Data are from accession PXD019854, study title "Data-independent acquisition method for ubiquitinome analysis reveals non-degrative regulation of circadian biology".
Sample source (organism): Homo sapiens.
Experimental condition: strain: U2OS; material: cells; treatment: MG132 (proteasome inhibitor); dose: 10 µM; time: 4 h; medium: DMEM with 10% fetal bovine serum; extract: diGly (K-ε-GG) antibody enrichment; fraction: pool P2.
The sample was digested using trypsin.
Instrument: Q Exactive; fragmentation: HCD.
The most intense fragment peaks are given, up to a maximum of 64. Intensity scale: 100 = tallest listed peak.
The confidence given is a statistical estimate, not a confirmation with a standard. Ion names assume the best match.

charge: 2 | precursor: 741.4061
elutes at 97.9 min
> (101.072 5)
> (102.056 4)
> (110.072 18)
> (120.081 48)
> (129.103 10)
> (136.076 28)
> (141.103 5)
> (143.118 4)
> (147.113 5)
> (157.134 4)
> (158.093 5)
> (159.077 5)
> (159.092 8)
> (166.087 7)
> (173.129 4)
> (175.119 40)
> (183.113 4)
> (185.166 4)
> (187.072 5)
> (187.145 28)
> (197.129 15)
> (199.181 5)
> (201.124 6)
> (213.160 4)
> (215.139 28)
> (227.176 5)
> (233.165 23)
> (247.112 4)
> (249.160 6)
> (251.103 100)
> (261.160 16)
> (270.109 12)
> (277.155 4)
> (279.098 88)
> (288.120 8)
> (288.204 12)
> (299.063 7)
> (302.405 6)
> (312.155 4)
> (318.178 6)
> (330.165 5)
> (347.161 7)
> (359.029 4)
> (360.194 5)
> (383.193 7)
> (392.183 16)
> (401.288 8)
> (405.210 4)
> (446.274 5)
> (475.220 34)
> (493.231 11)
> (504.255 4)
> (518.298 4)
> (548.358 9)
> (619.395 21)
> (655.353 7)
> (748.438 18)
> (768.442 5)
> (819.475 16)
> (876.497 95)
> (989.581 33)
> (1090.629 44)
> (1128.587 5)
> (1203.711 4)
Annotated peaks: a2 251.103, y8 876.497, b2 279.098, F immonium 120.081, y10 1090.629, y1 175.119, b4-H2O 475.220, y9 989.581, internal IT-CO 187.145, Y immonium 136.076, internal IT 215.139, y5 619.395, y6 748.438, y7 819.475, b3 392.183, internal IT-H2O 197.129, y2 288.204, b4 493.231, y4 548.358, y3 401.288, internal YI-CO 249.160, internal LL 227.176, internal LL-CO 199.181, y1-NH3 158.093, y11 1203.711, E immonium 102.056, internal YI 277.155
Matches:
  DYITLGAEAFLLR | 99%
Molecular formula: C69H108N16O20
Monoisotopic mass: 1480.7926 Da
Backbone bonds with an ion: 11 of 12
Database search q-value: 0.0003
Source protein: DNA repair endonuclease XPF (ERCC4, Q92889)
Stretches of unproven order: D1-Y2
Likely interfering peptide: FLVM(ox)ASEDALC(cam)TVLHLTER (3+), giving b2 261.160, y3 405.210, y4 518.298, y5 655.353, y6 768.442, y9 1128.587